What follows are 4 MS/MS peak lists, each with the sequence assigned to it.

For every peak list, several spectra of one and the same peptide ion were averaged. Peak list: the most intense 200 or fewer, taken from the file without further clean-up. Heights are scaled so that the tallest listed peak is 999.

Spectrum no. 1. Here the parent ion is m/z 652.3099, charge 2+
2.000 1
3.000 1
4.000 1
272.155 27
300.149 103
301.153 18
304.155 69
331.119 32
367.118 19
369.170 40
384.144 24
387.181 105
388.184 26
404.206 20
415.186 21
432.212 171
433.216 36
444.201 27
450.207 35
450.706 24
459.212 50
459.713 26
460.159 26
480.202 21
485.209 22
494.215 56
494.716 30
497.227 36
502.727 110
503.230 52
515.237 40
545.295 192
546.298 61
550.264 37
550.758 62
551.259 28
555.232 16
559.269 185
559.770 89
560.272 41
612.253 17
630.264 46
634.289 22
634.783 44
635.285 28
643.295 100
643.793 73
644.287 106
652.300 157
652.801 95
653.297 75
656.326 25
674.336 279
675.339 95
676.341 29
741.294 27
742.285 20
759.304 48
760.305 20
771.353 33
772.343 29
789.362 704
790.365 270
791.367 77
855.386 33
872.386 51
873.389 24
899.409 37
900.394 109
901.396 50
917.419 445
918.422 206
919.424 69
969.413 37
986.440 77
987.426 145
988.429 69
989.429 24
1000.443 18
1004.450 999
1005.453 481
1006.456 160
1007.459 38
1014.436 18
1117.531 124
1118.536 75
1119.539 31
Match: GEISQDELQER, 99%
Calculated monoisotopic mass: 1302.6052 Da; Explained intensity: 96%
Labelled peaks: 272.155 [a3], 300.149 [b3], 301.153 [b3 iso1], 304.155 [y2], 331.119 [internal SQD], 369.170 [b4-H2O], 387.181 [b4], 388.184 [b4 iso1], 415.186 [y3-NH3], 432.212 [y3], 433.216 [y3 iso1], 444.201 [internal ISQD], 450.207 [y7-H2O++], 450.706 [y7-H2O++ iso1], 459.212 [y7++], 459.713 [y7++ iso1], 460.159 [internal SQDE], 494.215 [y8-NH3++], 494.716 [y8-NH3++ iso1], 497.227 [b5-H2O], 502.727 [y8++], 503.230 [y8++ iso1], 515.237 [b5], 545.295 [y4], 546.298 [y4 iso1], 550.264 [y9-H2O++], 550.758 [y9-NH3++], 551.259 [y9-NH3++ iso1], 559.269 [y9++], 559.770 [y9++ iso1], 560.272 [y9++ iso2], 612.253 [b6-H2O], 630.264 [b6], 643.295 [precursor-H2O++], 643.793 [precursor-H2O++ iso1], 644.287 [precursor-H2O++ iso2], 652.300 [precursor++], 652.801 [precursor++ iso1], 653.297 [precursor++ iso2], 656.326 [y5-H2O], 674.336 [y5], 675.339 [y5 iso1], 676.341 [y5 iso2], 741.294 [b7-H2O], 742.285 [b7-H2O iso1], 759.304 [b7], 760.305 [b7 iso1], 771.353 [y6-H2O], 772.343 [y6-NH3], 789.362 [y6], 790.365 [y6 iso1], 791.367 [y6 iso2], 872.386 [b8], 873.389 [b8 iso1], 899.409 [y7-H2O], 900.394 [y7-NH3], 901.396 [y7-NH3 iso1], 917.419 [y7], 918.422 [y7 iso1], 919.424 [y7 iso2], 986.440 [y8-H2O], 987.426 [y8-NH3], 988.429 [y8-NH3 iso1], 989.429 [y8-NH3 iso2], 1000.443 [b9], 1004.450 [y8], 1005.453 [y8 iso1], 1006.456 [y8 iso2], 1007.459 [y8 iso3], 1117.531 [y9], 1118.536 [y9 iso1], 1119.539 [y9 iso2]

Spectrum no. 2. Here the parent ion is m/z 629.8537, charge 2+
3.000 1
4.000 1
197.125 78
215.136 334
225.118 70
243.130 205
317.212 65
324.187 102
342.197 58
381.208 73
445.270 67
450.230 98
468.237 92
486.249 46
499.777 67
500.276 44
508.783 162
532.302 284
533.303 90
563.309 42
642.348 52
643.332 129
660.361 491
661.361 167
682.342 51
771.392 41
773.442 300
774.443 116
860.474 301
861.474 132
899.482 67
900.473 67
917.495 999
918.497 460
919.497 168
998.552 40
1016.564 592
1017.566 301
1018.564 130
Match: EIVGSIQSQVAK, 99%
Calculated monoisotopic mass: 1257.6929 Da; Explained intensity: 95%
Labelled peaks: 215.136 [a2], 225.118 [b2-H2O], 243.130 [b2], 317.212 [y3], 324.187 [b3-H2O], 342.197 [b3], 381.208 [b4-H2O], 445.270 [y4], 468.237 [b5-H2O], 486.249 [b5], 499.777 [y10-H2O++], 500.276 [y10-H2O++ iso1], 508.783 [y10++], 532.302 [y5], 533.303 [y5 iso1], 642.348 [y6-H2O], 643.332 [y6-NH3], 660.361 [y6], 661.361 [y6 iso1], 773.442 [y7], 774.443 [y7 iso1], 860.474 [y8], 861.474 [y8 iso1], 899.482 [y9-H2O], 900.473 [y9-NH3], 917.495 [y9], 918.497 [y9 iso1], 919.497 [y9 iso2], 998.552 [y10-H2O], 1016.564 [y10], 1017.566 [y10 iso1], 1018.564 [y10 iso2]

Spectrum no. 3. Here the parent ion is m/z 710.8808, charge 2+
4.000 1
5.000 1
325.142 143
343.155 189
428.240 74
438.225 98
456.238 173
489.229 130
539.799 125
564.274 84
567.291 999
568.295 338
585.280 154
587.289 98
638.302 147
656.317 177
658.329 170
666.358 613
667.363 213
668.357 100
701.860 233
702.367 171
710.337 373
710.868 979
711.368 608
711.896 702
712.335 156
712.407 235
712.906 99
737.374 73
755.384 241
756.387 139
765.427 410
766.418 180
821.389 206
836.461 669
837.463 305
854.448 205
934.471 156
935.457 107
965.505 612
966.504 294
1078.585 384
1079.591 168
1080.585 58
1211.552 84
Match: EGGVLEAVVPHSAR, 90%
Calculated monoisotopic mass: 1419.7470 Da; Explained intensity: 78%
Labelled peaks: 325.142 [b4-H2O], 343.155 [b4], 428.240 [a5], 438.225 [b5-H2O], 456.238 [b5], 539.799 [y10++], 567.291 [y5], 568.295 [y5 iso1], 585.280 [b6], 638.302 [b7-H2O], 656.317 [b7], 666.358 [y6], 667.363 [y6 iso1], 668.357 [y6 iso2], 701.860 [precursor-H2O++], 702.367 [precursor-H2O++ iso1], 710.868 [precursor++], 711.368 [precursor++ iso1], 737.374 [b8-H2O], 755.384 [b8], 756.387 [b8 iso1], 765.427 [y7], 766.418 [y7 iso1], 836.461 [y8], 837.463 [y8 iso1], 854.448 [b9], 965.505 [y9], 966.504 [y9 iso1], 1078.585 [y10], 1079.591 [y10 iso1], 1080.585 [y10 iso2]

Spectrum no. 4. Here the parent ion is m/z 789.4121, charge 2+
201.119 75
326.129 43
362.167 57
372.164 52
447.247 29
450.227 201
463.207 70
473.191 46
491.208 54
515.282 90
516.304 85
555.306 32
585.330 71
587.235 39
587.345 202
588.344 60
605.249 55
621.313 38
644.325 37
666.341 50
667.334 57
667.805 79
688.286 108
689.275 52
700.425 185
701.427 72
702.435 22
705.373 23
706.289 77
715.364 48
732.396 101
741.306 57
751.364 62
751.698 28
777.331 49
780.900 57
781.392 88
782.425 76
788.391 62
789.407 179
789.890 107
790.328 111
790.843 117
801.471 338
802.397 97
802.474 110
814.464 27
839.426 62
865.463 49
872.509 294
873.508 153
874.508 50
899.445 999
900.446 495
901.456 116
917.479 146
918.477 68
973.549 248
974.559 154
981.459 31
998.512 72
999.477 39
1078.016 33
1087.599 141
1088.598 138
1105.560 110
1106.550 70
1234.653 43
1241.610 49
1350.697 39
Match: EVDFNTATLADILR, 99%
Calculated monoisotopic mass: 1576.8097 Da; Explained intensity: 46%
Labelled peaks: 201.119 [a2], 326.129 [b3-H2O], 362.167 [internal VDF], 463.207 [a4], 473.191 [b4-H2O], 491.208 [b4], 516.304 [y4], 587.235 [b5-H2O], 587.345 [y5], 588.344 [y5 iso1], 605.249 [b5], 666.341 [y12-H2O++], 688.286 [b6-H2O], 689.275 [b6-NH3], 700.425 [y6], 701.427 [y6 iso1], 702.435 [y6 iso2], 706.289 [b6], 777.331 [b7], 780.900 [precursor-NH3++], 781.392 [precursor-NH3++ iso1], 789.407 [precursor++], 801.471 [y7], 802.474 [y7 iso1], 872.509 [y8], 873.508 [y8 iso1], 874.508 [y8 iso2], 973.549 [y9], 974.559 [y9 iso1], 1087.599 [y10], 1088.598 [y10 iso1], 1234.653 [y11]

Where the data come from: The specimen is from Zea mays. Ions fragmented via CID.